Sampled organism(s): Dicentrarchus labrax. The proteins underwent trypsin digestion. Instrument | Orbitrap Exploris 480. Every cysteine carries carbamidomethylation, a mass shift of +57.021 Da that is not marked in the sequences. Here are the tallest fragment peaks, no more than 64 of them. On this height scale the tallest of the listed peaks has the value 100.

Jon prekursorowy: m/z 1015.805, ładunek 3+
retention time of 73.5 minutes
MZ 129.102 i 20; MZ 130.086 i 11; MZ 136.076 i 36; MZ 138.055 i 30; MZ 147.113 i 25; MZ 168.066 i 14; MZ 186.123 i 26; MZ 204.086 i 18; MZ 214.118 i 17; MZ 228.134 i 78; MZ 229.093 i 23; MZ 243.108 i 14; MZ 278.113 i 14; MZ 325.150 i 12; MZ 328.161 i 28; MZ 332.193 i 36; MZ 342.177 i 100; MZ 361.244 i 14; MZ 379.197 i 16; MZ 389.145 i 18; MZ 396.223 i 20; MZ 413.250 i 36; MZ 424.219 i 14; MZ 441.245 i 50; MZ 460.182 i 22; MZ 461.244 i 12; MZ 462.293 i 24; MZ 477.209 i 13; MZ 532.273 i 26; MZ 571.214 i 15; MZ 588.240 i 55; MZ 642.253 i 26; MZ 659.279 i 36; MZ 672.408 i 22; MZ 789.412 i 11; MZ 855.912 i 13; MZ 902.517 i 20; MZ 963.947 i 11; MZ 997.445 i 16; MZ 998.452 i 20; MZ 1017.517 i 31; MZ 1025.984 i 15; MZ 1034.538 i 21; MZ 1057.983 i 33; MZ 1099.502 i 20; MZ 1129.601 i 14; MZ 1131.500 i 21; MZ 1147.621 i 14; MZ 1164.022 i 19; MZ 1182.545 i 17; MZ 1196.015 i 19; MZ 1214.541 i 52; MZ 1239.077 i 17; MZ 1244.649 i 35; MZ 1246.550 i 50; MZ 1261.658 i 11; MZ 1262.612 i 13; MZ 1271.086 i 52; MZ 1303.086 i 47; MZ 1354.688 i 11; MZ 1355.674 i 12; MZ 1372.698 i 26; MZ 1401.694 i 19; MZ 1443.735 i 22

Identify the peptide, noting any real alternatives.
1. LNNVLTEM(+15.99)GMTDM(+15.99)FGDRADLSGIAEGQK - 90%
2. LNNVLTEMGM(+15.99)TDM(+15.99)FGDRADLSGIAEGQK - 5%
Positional isomers that this scan does not fully resolve.

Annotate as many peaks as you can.
342.177	b3
228.134	b2
1214.541	y23-CH4SO++
1271.086	y24-CH4SO++
1246.550	y23++
441.245	b4
1303.086	y24++
413.250	a4
332.193	y3
1244.649	y12
1057.983	y20++
1017.517	y10
328.161	internal-NNV
186.123	internal-NV-CO
532.273	y5
147.113	y1
229.093	internal-NN
1131.500	y21++
129.102	y1-H2O
1099.502	y21-CH4SO++
1164.022	y22-CH4SO++
1196.015	y22++
214.118	internal-NV
1025.984	y20-CH4SO++
424.219	b4-NH3
855.912	y16++
325.150	b3-NH3
963.947	y18++
130.086	y1-NH3
789.412	y8

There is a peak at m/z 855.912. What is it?
Peak at m/z 855.912, assigned y16++: the last 16 residues (MFGDRADLSGIAEGQK), charge 2+.

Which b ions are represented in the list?
b2, b3 and b4.